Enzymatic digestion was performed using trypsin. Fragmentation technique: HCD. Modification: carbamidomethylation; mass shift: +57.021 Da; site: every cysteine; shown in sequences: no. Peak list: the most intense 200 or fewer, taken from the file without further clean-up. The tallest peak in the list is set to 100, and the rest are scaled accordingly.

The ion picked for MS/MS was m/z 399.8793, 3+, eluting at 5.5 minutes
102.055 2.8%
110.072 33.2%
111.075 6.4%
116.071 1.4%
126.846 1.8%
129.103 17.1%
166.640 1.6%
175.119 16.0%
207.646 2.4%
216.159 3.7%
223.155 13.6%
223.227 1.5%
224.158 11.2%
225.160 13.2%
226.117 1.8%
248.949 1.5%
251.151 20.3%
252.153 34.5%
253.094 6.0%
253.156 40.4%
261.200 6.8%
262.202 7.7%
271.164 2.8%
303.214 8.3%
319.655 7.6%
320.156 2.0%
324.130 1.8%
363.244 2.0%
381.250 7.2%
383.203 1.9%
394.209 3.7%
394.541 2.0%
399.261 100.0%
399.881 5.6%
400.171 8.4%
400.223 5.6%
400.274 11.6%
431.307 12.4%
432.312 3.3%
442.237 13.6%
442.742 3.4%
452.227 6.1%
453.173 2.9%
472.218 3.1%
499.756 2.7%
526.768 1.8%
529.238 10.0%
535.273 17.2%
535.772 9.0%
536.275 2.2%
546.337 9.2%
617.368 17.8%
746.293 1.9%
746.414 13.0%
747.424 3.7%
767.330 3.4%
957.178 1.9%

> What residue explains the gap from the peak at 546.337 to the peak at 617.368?
The match is alanine (A): gap 71.031, residue mass 71.037.

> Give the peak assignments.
[(175.119, "y1"), (303.214, "y2"), (431.307, "y3"), (216.159, "y3²⁺"), (546.337, "y4"), (617.368, "y5"), (746.414, "y6"), (442.237, "y7²⁺"), (499.756, "y8²⁺"), (535.273, "y9²⁺"), (452.227, "b4"), (767.330, "b7"), (207.646, "y3-NH3²⁺"), (526.768, "y9-NH3²⁺"), (394.209, "parent-NH3³⁺"), (399.881, "parent³⁺"), (253.094, "int(DH)"), (324.130, "int(ADH)"), (453.173, "int(ADHE)"), (102.055, "imm(E)"), (110.072, "imm(H)"), (111.075, "imm(H) 13C"), (394.541, "parent-NH3³⁺ 13C"), (432.312, "y3 13C"), (442.742, "y7²⁺ 13C"), (535.772, "y9²⁺ 13C"), (536.275, "y9²⁺ 13C2"), (747.424, "y6 13C")]

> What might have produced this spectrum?
KADHEADKKR
Conf.: highly likely

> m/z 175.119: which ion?
Ion: y1. m/z: 175.119. Corresponds to the last residue (R), charge 1+.

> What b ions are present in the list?
b4 and b7.

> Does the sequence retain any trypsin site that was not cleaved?
Uncut after K1, K8 and K9; total 3.

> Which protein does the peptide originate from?
Rho-associated protein kinase 2 (ROCK2, O75116), residues 518 to 527.